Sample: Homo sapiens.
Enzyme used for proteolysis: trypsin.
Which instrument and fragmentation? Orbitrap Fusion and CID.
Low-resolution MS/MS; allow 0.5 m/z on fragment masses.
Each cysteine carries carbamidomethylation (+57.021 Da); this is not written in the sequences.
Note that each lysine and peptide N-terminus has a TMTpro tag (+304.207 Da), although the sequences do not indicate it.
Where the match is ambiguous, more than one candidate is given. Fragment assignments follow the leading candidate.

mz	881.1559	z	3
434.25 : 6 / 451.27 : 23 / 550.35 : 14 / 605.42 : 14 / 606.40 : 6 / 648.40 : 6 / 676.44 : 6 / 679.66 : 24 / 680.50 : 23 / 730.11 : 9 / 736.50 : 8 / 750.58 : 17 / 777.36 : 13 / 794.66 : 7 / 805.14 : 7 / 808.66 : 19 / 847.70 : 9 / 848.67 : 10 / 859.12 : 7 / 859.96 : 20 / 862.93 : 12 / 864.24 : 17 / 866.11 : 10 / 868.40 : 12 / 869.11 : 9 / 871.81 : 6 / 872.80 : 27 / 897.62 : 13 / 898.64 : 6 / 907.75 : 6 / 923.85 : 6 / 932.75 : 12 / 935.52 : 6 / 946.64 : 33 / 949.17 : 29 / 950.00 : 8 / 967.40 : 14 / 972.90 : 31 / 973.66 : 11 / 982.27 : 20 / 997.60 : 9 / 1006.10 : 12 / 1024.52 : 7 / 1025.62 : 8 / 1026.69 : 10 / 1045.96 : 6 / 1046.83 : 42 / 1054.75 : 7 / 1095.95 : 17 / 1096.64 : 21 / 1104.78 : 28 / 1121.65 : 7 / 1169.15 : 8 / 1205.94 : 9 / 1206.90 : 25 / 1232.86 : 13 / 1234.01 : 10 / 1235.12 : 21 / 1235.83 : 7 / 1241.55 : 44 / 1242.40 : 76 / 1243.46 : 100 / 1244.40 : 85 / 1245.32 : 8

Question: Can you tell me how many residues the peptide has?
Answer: 14 residues in total.

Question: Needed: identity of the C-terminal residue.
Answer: K = lysine.

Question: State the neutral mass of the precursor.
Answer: Taking the proton mass 1.00728 off the m/z and then multiplying by 3 gives 2640.446 Da.

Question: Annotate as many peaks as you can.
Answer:
y1+ 451.27
y2+ 550.35
y3+ 679.66
y4+ 750.58
y5+ 897.62
y6+ 1026.69
y7++ 730.11
y9++ 868.40
y11++ 997.60
y13++ 1104.78
b1+ 434.25
b3+ 648.40
b4+ 777.36
b8++ 808.66
b10++ 946.64
b11++ 982.27
b12++ 1046.83
b9-H2O++ 864.24
y5+ 13C 898.64

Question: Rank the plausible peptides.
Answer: ETLEEYNKEFAEVK
How sure: secure, 99%

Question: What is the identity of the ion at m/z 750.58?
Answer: m/z 750.58 represents y4+, namely the last 4 residues (AEVK), charge 1+.